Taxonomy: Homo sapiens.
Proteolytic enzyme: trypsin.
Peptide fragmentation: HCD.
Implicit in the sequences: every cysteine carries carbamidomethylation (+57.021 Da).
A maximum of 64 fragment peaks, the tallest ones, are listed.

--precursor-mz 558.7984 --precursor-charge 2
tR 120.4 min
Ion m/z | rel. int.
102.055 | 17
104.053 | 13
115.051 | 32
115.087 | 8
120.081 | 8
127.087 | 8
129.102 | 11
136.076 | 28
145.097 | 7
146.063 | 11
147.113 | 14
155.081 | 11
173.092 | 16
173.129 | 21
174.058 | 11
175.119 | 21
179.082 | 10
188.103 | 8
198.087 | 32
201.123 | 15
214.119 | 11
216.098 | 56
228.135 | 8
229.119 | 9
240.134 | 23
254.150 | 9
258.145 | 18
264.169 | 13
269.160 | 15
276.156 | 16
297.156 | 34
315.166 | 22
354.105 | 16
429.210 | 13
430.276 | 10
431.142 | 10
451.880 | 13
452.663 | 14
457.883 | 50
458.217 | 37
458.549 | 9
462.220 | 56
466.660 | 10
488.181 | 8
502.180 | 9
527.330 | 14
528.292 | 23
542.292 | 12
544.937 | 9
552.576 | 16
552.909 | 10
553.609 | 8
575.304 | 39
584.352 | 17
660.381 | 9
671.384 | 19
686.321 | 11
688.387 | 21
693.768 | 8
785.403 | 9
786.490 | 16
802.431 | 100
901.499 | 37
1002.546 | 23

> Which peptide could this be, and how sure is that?
* (carb)-ATVNLLGEEK [99%]

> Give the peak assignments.
102.055 -> imm E, 115.051 -> b1, 129.102 -> y1-H2O, 147.113 -> y1, 173.129 -> int. TV-CO, 188.103 -> a2, 198.087 -> b2-H2O, 201.123 -> int. TV, 214.119 -> int. VN, 216.098 -> b2, 228.135 -> int. NL, 258.145 -> y2-H2O, 276.156 -> y2, 297.156 -> b3-H2O, 315.166 -> b3, 429.210 -> b4, 462.220 -> y4, 542.292 -> b5, 575.304 -> y5, 688.387 -> y6, 785.403 -> y7-NH3, 802.431 -> y7, 901.499 -> y8, 1002.546 -> y9

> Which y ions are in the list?
y1, y2, y4, y5, y6, y7, y8 and y9.

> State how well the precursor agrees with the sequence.
The calculated m/z equals 558.7984; accordingly, the error equals 0.0 ppm.

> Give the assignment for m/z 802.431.
m/z 802.431 is due to y7, that is, the last 7 residues (NLLGEEK), charge 1+.